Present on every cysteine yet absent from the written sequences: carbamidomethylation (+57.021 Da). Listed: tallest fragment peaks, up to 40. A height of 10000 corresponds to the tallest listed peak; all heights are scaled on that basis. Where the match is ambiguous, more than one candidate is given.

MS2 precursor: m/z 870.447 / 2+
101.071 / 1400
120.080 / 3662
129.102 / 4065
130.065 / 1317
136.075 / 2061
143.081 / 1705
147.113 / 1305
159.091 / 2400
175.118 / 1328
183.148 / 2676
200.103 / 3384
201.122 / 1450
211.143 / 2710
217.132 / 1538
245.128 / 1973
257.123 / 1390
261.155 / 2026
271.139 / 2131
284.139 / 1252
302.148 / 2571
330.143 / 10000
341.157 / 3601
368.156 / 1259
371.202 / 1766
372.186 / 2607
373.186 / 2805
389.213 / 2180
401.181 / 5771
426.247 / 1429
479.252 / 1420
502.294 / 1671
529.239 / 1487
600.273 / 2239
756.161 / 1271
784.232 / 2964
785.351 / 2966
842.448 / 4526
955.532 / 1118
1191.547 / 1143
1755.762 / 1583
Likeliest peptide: [Gln->pyro-Glu]-QFAAQANAIGPWIQNK 99%
Calculated mass: 1738.8791 Da
Species: Mus musculus
Measured neutral mass: 1738.879 Da
Peak assignments:
101.071 / 1400 <Imm-Q>
120.080 / 3662 <Imm-F>
129.102 / 4065 <y1-H2O>
130.065 / 1317 <?>
136.075 / 2061 <?>
143.081 / 1705 <int(AA)>
147.113 / 1305 <y1>
159.091 / 2400 <Imm-W>
175.118 / 1328 <?>
183.148 / 2676 <?>
200.103 / 3384 <int(AQ)>
201.122 / 1450 <?>
211.143 / 2710 <?>
217.132 / 1538 <?>
245.128 / 1973 <?>
257.123 / 1390 <int(ANA)>
261.155 / 2026 <y2>
271.139 / 2131 <int(AAQ)>
284.139 / 1252 <int(PW)>
302.148 / 2571 <a3>
330.143 / 10000 <b3>
341.157 / 3601 <int(GPW)>
368.156 / 1259 <?>
371.202 / 1766 <y3-H2O>
372.186 / 2607 <y3-NH3>
373.186 / 2805 <a4>
389.213 / 2180 <y3>
401.181 / 5771 <b4>
426.247 / 1429 <?>
479.252 / 1420 <?>
502.294 / 1671 <y4>
529.239 / 1487 <b5>
600.273 / 2239 <b6>
756.161 / 1271 <?>
784.232 / 2964 <?>
785.351 / 2966 <b8>
842.448 / 4526 <y7>
955.532 / 1118 <y8>
1191.547 / 1143 <?>
1755.762 / 1583 <?>

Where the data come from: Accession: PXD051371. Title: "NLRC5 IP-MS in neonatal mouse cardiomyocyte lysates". The sample analysed here came from Mus musculus. Enzyme used for proteolysis: trypsin. Instrument and fragmentation method: Q Exactive HF, HCD.